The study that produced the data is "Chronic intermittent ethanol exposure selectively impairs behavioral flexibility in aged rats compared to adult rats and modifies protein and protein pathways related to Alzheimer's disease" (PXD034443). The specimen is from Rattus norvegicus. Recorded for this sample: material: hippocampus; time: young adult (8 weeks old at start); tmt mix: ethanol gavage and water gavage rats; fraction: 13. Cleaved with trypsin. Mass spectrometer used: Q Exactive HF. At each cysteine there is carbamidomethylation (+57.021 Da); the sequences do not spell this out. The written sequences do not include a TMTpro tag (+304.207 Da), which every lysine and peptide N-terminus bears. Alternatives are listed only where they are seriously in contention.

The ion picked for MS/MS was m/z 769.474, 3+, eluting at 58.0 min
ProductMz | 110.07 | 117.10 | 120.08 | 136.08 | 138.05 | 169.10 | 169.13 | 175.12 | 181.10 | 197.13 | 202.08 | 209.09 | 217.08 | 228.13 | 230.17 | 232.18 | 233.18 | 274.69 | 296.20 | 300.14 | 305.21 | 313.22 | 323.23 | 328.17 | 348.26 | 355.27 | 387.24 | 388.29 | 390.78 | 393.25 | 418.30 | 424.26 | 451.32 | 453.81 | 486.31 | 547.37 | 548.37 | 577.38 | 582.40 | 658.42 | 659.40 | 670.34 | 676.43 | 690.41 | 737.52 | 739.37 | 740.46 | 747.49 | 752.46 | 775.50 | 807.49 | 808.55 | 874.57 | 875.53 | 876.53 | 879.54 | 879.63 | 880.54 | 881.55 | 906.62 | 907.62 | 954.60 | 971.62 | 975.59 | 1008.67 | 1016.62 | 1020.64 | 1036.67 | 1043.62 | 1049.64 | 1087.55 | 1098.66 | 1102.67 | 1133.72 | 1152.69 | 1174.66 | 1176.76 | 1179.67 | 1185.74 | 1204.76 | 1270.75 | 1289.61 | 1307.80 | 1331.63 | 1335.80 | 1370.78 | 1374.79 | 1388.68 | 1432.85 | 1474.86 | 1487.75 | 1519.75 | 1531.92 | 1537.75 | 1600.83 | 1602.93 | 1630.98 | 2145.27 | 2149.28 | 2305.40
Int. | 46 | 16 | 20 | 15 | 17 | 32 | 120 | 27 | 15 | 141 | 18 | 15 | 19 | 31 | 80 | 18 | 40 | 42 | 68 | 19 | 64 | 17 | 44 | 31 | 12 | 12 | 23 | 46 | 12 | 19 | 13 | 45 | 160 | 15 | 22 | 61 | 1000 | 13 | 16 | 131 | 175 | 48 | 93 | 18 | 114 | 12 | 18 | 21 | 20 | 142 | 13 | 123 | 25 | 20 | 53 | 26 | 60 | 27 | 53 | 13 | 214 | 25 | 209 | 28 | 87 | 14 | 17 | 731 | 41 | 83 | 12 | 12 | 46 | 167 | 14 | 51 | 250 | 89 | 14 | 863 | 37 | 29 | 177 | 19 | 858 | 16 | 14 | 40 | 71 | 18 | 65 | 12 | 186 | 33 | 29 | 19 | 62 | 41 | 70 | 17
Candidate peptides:
1. KAVEPAMPVVQPK (99%)
Formula: C87[13C]21H183N19[15N]6O26S; Theoretical neutral mass: 2305.4013 Da; Intensity explained: 79%; Backbone bonds with an ion: 12 of 12; Organism: Rattus norvegicus; Neutral mass: 2305.400 Da; Stretches of unproven order: none
Interpreted peaks: [(169.10, "int. PA"), (169.13, "int. PV-28"), (197.13, "int. PV"), (228.13, "int. VQ"), (274.69, "y2^2"), (296.20, "int. PVV"), (300.14, "int. PAM"), (305.21, "cleaved tag"), (328.17, "int. MPV"), (424.26, "int. PVVQ"), (451.32, "y1"), (486.31, "y6^2"), (548.37, "y2"), (658.42, "y3-18"), (659.40, "y3-17"), (676.43, "y3"), (737.52, "b1"), (775.50, "y4"), (808.55, "b2"), (874.57, "y5"), (879.63, "a3"), (907.62, "b3"), (954.60, "y6-17"), (971.62, "y6"), (1008.67, "a4"), (1036.67, "b4"), (1102.67, "y7"), (1133.72, "b5"), (1176.76, "a6"), (1204.76, "b6"), (1270.75, "y9"), (1307.80, "a7"), (1335.80, "b7"), (1432.85, "b8"), (1531.92, "b9"), (1630.98, "b10")]